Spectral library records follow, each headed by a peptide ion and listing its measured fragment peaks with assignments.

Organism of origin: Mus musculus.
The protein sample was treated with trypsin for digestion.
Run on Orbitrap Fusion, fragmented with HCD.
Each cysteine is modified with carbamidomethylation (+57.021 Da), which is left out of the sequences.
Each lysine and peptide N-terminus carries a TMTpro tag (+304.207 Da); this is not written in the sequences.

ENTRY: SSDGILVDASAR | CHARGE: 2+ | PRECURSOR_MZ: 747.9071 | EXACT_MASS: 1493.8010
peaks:
- 108.698 48
- 109.785 48
- 110.071 123
- 118.616 58
- 119.847 67
- 122.384 55
- 136.076 80
- 138.338 58
- 155.082 70
- 158.623 58
- 166.540 64
- 168.511 76
- 173.501 676
- 175.119 448 (y1)
- 178.471 67
- 206.559 73
- 207.467 100
- 221.435 70
- 225.352 86
- 228.134 87
- 229.130 85 (y2-NH3)
- 230.170 160
- 233.181 96
- 274.190 87
- 286.614 74
- 304.052 72
- 305.215 180 (intact tag)
- 392.247 152 (b1)
- 404.226 966 (y4)
- 408.364 78
- 451.319 116
- 463.281 82
- 477.607 99
- 587.015 92
- 594.308 186 (b3)
- 716.410 356
- 739.410 162
- 764.414 246 (b5)
- 877.499 137 (b6)
- 901.515 488 (y9)
- 902.513 509 (y9+i)
- 993.819 99
- 1062.575 166
- 1091.597 138 (b8)
- 1092.603 194
- 1095.608 95
- 1191.622 128
- 1266.650 110
- 1317.650 97
- 1323.690 114
- 1333.682 342
- 1334.682 999
- 1337.691 321
- 1338.689 461
- 1339.695 538
- 1340.702 856
Probability: 0.99

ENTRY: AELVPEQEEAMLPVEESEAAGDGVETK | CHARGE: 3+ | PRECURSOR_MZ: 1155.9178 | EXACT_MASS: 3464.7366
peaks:
- 102.397 19
- 114.803 19
- 118.357 21
- 120.595 20
- 149.512 27
- 169.134 66 (internal VP-CO)
- 173.492 108
- 173.502 715
- 194.555 31
- 197.043 28
- 197.129 35 (internal VP)
- 211.639 31
- 243.262 30
- 326.171 100 (internal VPE)
- 355.161 101 (internal PEQ)
- 376.253 36 (b1)
- 415.614 35
- 451.321 142 (y1)
- 455.215 61 (internal PVEE)
- 476.599 32
- 476.660 34
- 476.711 43
- 476.756 54
- 476.795 56
- 476.830 54
- 484.204 100 (internal PEQE)
- 505.294 57 (b2)
- 512.214 36
- 518.646 33
- 542.245 35 (internal PVEES)
- 552.369 99 (y2)
- 591.873 34
- 613.247 203 (internal PEQEE)
- 618.380 207 (b3)
- 681.411 151 (y3)
- 684.285 184 (internal PEQEEA)
- 685.569 35
- 689.455 64 (a4)
- 716.444 65
- 717.448 999 (b4)
- 766.843 51
- 807.677 34
- 837.500 144 (y5)
- 850.111 44
- 929.390 48
- 943.543 51 (b6)
- 952.529 65 (y6)
- 1009.549 180 (y7)
- 1055.196 36
- 1071.603 53 (b7)
- 1080.588 116 (y8)
- 1151.621 56 (y9)
- 1531.771 79 (b11)
- 1815.823 40
Probability: 0.99

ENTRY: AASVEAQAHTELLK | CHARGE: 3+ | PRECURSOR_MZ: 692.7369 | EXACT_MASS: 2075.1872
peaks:
- 101.071 67 (imm(Q))
- 102.055 90 (imm(E))
- 102.062 73
- 102.418 80
- 110.068 72
- 110.071 888 (imm(H))
- 112.345 78
- 114.801 78
- 116.851 83
- 119.446 76
- 120.081 152
- 143.284 93
- 143.851 98
- 146.190 97
- 152.212 87
- 153.619 94
- 161.848 100
- 167.065 110
- 167.973 98
- 173.495 943
- 173.504 815
- 178.994 114
- 182.387 111
- 182.617 125
- 189.254 139
- 192.724 115
- 230.170 242
- 231.757 127
- 233.180 188
- 239.113 151 (internal HT)
- 293.744 115
- 305.215 236 (intact tag)
- 324.683 132
- 376.252 148 (b1)
- 381.723 151
- 440.520 122
- 447.287 166 (b2)
- 451.322 999 (y1)
- 471.834 125
- 476.529 129
- 489.711 141
- 513.818 187 (y6-H2O²⁺)
- 544.320 355
- 564.405 405 (y2)
- 585.314 233 (b9²⁺)
- 621.842 214
- 626.835 219 (b10-H2O²⁺)
- 633.392 203 (b4)
- 635.842 171 (b10²⁺)
- 649.420 180
- 677.490 228 (y3)
- 686.741 172 (p-H2O³⁺)
- 689.547 149
- 700.360 149 (b11²⁺)
- 762.436 420 (b5)
- 790.430 127
- 806.532 284 (y4)
- 833.466 432 (b6)
- 850.492 220
- 907.580 527 (y5)
- 911.949 133
- 926.718 141
- 950.030 184
- 958.053 157
- 960.537 138
- 961.530 579 (b7)
- 1032.570 439 (b8)
- 1532.923 129
Probability: 0.99

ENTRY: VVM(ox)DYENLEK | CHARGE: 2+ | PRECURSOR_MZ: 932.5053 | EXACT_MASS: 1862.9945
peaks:
- 106.991 39
- 107.573 36
- 110.072 38
- 115.841 42
- 135.984 46
- 136.076 51 (imm(Y))
- 138.056 67
- 138.810 45
- 149.524 92
- 149.533 100
- 149.543 110
- 149.552 246
- 149.562 514
- 149.573 300
- 149.582 239
- 149.591 120
- 149.601 109
- 149.609 82
- 149.619 50
- 149.628 46
- 149.719 50
- 153.503 52
- 173.497 97
- 173.504 67
- 175.119 70
- 182.748 59
- 200.238 63
- 218.318 58
- 228.718 54
- 230.171 194
- 257.800 61
- 305.216 209 (intact tag)
- 307.218 54
- 333.464 56
- 354.756 56
- 369.040 67
- 376.291 120 (a1)
- 388.288 75
- 404.285 400 (b1)
- 407.849 64
- 451.323 357 (y1)
- 475.357 107 (a2)
- 503.353 181 (b2)
- 539.732 66
- 580.365 100 (y2)
- 659.270 82
- 687.187 68
- 701.415 121 (b4-CH4SO)
- 726.707 68
- 741.385 69
- 765.418 99 (b4)
- 792.759 67
- 807.497 103 (y4)
- 900.509 999 (p-CH4SO²⁺)
- 905.998 65
- 1053.890 70
- 1099.598 163 (y6)
- 1214.635 83 (y7)
- 1297.671 106 (y8-CH4SO)
- 1304.582 87
- 1337.240 77
- 1349.685 93
- 1582.446 113
- 1638.873 151
- 1643.893 85
- 1644.883 99
- 1702.862 100
- 1782.281 75
Probability: 0.99